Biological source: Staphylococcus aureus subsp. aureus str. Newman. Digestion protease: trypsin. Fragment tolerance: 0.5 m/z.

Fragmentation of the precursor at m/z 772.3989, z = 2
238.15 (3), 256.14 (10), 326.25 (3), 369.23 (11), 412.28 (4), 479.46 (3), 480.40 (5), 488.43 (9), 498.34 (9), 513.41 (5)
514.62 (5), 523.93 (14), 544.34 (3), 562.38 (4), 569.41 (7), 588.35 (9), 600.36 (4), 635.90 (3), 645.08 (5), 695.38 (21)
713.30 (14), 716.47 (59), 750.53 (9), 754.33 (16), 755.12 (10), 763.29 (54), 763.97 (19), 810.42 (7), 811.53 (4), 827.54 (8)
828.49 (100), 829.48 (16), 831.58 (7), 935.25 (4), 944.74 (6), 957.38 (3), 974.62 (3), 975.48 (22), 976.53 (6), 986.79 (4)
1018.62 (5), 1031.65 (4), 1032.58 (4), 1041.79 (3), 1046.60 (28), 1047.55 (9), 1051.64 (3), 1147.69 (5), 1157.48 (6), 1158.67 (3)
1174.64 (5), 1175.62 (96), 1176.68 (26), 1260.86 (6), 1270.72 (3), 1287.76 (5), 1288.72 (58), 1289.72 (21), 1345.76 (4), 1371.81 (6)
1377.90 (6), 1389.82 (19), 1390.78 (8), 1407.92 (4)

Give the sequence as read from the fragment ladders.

From precursor m/z 772.3989 and charge 2+, the neutral mass comes to 1542.783 Da.

With water plus a proton (19.018) as the starting point, the y ladder from the C-terminus reads:
y ion 256.14: +237.12 = an unread stretch
y ion 369.23: +113.09 = L/I
y ion 498.34: +129.11 = E
y ion 569.41: +71.07 = A
y ion 716.47: +147.06 = F
y ion 831.58: +115.11 = D
y ion 1031.65: +200.07 = possibly A + E, or L/I + S, or T + V
Final y -> MH+: 512.14 = an unread stretch

b series (read from the N-terminus; start 1.007, a proton):
b ion 412.28: +411.27 = an unread stretch
b ion 513.41: +101.13 = T
b ion 600.36: +86.95 = S
b ion 713.30: +112.94 = L/I
b ion 828.49: +115.19 = D
b ion 975.48: +146.99 = F
b ion 1046.60: +71.12 = A
b ion 1175.62: +129.02 = E
b ion 1288.72: +113.10 = L/I
b ion 1389.82: +101.10 = T
Remaining mass between the last b ion and MH+ - H2O: 135.96 = an unread stretch

Together the steps give [411.27 Da]TSLDFAELT[135.96 Da], with each open stretch written as its mass. I and L are not distinguished.

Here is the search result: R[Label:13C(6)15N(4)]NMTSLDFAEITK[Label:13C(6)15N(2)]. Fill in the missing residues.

Gap 411.27 -> R[Label:13C(6)15N(4)]NM (411.193)
Gap 135.96 -> K[Label:13C(6)15N(2)] (136.109)
Calculated mass 1542.783 Da; observed 1542.783 Da.

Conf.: almost certain, 99%
Ion assignments:
238.15,y2-H2O
256.14,y2
369.23,y3
412.28,b3
480.40,y4-H2O
488.43,b8^2
498.34,y4
513.41,b4
523.93,b9^2
569.41,y5
588.35,b10^2
600.36,b5
695.38,b6-H2O
713.30,b6
716.47,y6
763.29,parent-H2O^2
810.42,b7-H2O
828.49,b7
829.48,b7 iso1
831.58,y7
975.48,b8
976.53,b8 iso1
1018.62,a9
1031.65,y9
1046.60,b9
1047.55,b9 iso1
1147.69,a10
1175.62,b10
1176.68,b10 iso1
1270.72,b11-H2O
1288.72,b11
1289.72,b11 iso1
1371.81,b12-H2O
1389.82,b12
1390.78,b12 iso1